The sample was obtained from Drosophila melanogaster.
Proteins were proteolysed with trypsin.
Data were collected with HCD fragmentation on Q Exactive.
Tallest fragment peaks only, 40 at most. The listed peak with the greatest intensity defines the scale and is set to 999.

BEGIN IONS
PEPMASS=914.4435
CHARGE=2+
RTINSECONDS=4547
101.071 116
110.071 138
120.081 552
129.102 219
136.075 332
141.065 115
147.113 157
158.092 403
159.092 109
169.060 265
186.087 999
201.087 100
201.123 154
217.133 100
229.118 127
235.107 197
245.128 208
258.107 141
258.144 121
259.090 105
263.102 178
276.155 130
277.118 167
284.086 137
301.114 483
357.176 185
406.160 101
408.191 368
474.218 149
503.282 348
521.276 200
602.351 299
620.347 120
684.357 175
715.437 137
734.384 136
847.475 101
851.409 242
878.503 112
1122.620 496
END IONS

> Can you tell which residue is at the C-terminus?
K, lysine.

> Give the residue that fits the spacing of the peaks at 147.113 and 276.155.
Observed 129.042, residue mass 129.043, matched to glutamate (E).

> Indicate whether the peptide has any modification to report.
No, none to report.

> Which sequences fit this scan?
NADFEEPFYIVNIEK
Certainty: 0.99

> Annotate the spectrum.
186.09 -> b2, 120.08 -> imm. F, 1122.62 -> y9, 301.11 -> b3, 158.09 -> a2, 408.19 -> int PFY, 503.28 -> y4, 136.08 -> imm. Y, 602.35 -> y5, 169.06 -> b2-17, 129.10 -> y1-18, 245.13 -> int PF, 521.28 -> int PFYI, 235.11 -> int DF-28, 357.18 -> int NIE, 263.10 -> int DF, 277.12 -> int FE, 147.11 -> y1, 715.44 -> y6, 284.09 -> b3-17, 734.38 -> int PFYIVN, 276.16 -> y2, 258.14 -> y2-18, 620.35 -> int PFYIV, 878.50 -> y7, 259.09 -> int EE, 406.16 -> int FEE, 217.13 -> int PF-28